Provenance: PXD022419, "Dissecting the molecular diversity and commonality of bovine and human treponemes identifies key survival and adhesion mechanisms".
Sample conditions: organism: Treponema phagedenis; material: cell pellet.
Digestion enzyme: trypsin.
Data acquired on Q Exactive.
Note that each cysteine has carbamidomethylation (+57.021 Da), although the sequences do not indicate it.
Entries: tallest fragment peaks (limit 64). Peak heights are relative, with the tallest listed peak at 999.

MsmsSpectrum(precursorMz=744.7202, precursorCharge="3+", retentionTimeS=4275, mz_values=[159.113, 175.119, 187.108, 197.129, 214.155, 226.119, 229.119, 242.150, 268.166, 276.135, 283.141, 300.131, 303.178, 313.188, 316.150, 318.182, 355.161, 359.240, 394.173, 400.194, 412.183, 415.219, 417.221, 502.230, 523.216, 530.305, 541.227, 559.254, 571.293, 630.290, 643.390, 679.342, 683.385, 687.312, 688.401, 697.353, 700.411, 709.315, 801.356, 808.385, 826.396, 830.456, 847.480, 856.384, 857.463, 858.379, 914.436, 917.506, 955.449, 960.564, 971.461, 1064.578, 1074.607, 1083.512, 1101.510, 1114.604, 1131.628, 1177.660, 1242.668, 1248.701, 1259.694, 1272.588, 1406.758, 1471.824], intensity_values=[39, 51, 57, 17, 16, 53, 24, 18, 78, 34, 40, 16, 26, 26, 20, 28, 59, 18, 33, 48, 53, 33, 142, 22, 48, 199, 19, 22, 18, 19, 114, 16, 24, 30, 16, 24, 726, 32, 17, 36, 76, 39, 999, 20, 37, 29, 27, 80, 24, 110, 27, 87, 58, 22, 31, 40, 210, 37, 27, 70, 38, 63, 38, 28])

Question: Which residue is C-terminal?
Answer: Arginine, i.e. R.

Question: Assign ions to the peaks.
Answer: 175.119: y1 +R; 303.178: y2 +Q; 417.221: y3 +N; 530.305: y4 +I; 643.390: y5 +L; 700.411: y6 +G; 847.480: y7 +F; 960.564: y8 +I; 1074.607: y9 +N; 1131.628: y10 +G; 1259.694: y11 +Q; 1406.758: y12 +F; 187.108: b2 +VS; 415.219: b4 +VE; 697.353: b7 +GPQ; 826.396: b8 +E; 1272.588: b12; 400.194: y3-NH3; 683.385: y6-NH3; 830.456: y7-NH3; 1114.604: y10-NH3; 1242.668: y11-NH3; 268.166: b3-H2O; 679.342: b7-H2O; 808.385: b8-H2O; 955.449: b9-H2O; 1083.512: b10-H2O; 159.113: a2; 226.119: int(PQ); 229.119: int(VE); 276.135: int(FQ); 283.141: int(GPQ); 300.131: int(QGN); 316.150: int(SVE); 318.182: int(IFG); 355.161: int(PQE); 412.183: int(EGPQ); 502.230: int(PQEF); 630.290: int(PQEFQ); 687.312: int(PQEFQG)

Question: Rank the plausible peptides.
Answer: VSVEGPQEFQGNIFGLINQR
Assignment confidence: 99%

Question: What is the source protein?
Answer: Elongation factor G (fusA, A0A0B7GY56, Treponema phagedenis), residues 603 to 622.